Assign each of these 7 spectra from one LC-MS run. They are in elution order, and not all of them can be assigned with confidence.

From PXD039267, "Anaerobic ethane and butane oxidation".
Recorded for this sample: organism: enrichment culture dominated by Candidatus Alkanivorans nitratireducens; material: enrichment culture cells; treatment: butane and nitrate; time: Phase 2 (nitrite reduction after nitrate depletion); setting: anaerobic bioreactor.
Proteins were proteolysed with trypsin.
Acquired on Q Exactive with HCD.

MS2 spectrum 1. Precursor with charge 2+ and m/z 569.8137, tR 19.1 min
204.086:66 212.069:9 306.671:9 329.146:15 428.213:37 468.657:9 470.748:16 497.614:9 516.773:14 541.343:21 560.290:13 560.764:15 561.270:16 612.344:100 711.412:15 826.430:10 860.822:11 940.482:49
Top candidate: VVNDVPPKDR
P(correct): 90%
Interpreted peaks: y5 at 612.344; y8 at 940.482; b4 at 428.213; y8++ at 470.748; y6 at 711.412; int VND at 329.146

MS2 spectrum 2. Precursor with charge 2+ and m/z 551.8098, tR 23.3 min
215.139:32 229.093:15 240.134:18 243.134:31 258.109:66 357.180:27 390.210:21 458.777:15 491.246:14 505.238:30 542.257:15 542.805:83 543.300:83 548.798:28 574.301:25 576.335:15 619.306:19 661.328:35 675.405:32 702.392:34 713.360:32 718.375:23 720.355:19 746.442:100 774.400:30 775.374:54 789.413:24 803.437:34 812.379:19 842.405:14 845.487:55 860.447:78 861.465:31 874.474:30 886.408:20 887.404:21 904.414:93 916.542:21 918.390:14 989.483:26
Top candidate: unknown

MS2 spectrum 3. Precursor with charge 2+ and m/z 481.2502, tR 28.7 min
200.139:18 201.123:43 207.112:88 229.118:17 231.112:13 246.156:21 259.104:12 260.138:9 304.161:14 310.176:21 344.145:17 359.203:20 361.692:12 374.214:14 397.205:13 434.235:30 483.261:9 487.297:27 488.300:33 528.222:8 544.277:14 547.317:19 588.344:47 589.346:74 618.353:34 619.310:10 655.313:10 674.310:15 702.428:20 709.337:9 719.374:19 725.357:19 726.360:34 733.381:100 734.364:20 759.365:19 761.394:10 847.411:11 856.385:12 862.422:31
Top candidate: VEDALSATR
P(correct): 90%
Interpreted peaks: y7 at 733.381; a2 at 201.123; y6 at 618.353; y8 at 862.422; y4 at 434.235; y5 at 547.317; b3 at 344.145; b2 at 229.118

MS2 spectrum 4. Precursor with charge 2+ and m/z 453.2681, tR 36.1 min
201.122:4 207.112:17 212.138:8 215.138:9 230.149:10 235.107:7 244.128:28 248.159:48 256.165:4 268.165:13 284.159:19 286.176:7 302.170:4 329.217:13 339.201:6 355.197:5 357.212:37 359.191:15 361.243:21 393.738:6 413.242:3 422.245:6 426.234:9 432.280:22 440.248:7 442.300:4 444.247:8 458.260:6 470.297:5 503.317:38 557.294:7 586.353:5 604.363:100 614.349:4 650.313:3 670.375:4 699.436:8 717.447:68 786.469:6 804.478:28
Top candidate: unassigned

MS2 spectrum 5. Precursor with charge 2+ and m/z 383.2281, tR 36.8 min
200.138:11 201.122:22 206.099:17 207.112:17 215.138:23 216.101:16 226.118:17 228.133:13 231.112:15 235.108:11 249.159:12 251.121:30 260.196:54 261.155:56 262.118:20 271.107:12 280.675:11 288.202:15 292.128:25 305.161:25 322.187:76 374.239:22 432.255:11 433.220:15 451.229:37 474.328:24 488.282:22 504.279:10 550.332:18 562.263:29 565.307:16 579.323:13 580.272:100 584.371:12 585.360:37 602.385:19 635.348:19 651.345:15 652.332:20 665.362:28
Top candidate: no confident match

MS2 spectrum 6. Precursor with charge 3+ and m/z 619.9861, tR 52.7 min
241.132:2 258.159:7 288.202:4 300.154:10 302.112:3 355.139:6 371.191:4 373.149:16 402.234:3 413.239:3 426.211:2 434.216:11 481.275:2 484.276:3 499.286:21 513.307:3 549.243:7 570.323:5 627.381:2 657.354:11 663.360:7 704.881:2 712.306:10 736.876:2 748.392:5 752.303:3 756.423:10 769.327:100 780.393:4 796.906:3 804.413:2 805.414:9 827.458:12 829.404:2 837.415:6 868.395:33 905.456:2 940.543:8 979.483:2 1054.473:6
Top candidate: ALNSM[+15.9949]GQDLERPLELR
P(correct): 90%
Interpreted peaks: y14-CH4SO++ at 805.414; y11++ at 663.360; y14++ at 837.415; y13-CH4SO++ at 748.392; y2 at 288.202; y13++ at 780.393; y8++ at 513.307; y12-CH4SO++ at 704.881; y12++ at 736.876; y5 at 627.381

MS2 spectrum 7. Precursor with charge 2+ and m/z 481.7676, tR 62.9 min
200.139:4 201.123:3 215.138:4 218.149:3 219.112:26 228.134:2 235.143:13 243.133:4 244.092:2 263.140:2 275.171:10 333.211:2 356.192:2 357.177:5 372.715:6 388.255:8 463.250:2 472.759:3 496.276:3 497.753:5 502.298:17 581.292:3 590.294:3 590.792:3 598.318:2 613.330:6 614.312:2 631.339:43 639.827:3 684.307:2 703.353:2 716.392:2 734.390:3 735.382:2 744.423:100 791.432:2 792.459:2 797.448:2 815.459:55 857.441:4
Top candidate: FAIDQLGAK
P(correct): 95%
Interpreted peaks: y7 at 744.423; y8 at 815.459; y6 at 631.339; b2 at 219.112; y3 at 275.171; y4 at 388.255; y6-H2O at 613.330; y7++ at 372.715; int IDQ at 357.177; y2-H2O at 200.139; precursor-H2O++ at 472.759; y2-NH3 at 201.123; y2 at 218.149; y6-NH3 at 614.312; y8-H2O at 797.448; int DQ at 244.092